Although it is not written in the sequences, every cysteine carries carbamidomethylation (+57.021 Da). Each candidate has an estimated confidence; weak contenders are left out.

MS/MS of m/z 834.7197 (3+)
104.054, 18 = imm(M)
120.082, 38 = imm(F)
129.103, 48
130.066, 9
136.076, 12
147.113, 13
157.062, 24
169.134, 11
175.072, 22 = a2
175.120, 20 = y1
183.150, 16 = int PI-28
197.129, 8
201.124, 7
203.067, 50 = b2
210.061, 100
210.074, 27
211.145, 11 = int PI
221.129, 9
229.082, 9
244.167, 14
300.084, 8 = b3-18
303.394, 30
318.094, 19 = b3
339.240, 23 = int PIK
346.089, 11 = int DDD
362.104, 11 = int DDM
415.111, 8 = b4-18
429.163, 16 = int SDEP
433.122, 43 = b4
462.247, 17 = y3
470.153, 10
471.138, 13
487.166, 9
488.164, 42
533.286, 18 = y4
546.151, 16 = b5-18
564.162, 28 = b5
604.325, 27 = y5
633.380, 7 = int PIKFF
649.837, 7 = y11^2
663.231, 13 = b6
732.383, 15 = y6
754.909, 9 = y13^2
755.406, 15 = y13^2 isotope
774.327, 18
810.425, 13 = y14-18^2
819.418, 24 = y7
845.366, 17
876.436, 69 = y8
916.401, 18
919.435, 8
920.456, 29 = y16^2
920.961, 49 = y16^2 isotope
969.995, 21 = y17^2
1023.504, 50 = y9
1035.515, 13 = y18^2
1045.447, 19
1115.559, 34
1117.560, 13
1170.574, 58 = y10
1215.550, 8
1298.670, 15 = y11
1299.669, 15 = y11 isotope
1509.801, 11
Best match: SDDDMVSDEPIKFFGSQAATWR [near certain]
Modifications: none
Molecular formula: C109H160N28O38S
Precursor error: +8.1 ppm
Intensity explained: 61%
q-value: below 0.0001
Residues the ladder does not order: S1-D2, S7-E9, P10-I11, T20-W21

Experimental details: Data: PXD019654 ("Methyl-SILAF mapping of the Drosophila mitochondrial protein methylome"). Sampled organism(s): Drosophila melanogaster. Enzyme used for proteolysis: trypsin. Ion dissociation was performed by HCD.